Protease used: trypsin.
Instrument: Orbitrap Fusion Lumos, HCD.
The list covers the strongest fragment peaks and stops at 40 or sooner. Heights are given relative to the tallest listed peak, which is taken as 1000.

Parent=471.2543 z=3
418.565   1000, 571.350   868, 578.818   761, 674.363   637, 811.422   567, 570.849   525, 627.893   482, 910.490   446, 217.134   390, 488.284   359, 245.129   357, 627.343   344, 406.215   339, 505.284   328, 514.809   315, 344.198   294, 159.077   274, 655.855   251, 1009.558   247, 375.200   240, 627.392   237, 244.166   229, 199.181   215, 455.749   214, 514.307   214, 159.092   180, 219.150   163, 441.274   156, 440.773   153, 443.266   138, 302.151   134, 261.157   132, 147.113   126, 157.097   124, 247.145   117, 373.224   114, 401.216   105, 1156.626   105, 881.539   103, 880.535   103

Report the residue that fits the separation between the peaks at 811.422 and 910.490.
Measured gap 99.068 versus residue mass 99.068: a match to valine (V).

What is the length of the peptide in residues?
It has 12 residues.

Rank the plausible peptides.
TGPFVVHWLNNK
Posterior probability: 99%

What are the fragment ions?
418.565: y10+++, 578.818: y9++, 674.363: y5, 811.422: y6, 910.490: y7, 217.134: internal PF-CO, 488.284: y4, 245.129: internal PF, 627.343: y10++, 406.215: y6++, 505.284: y8++, 344.198: internal PFV, 159.077: b2, 655.855: y11++, 1009.558: y8, 375.200: y3, 455.749: y7++, 159.092: imm(W), 219.150: internal FV-CO, 443.266: internal PFVV, 302.151: internal GPF, 261.157: y2, 147.113: y1, 247.145: internal FV, 401.216: internal GPFV, 1156.626: y9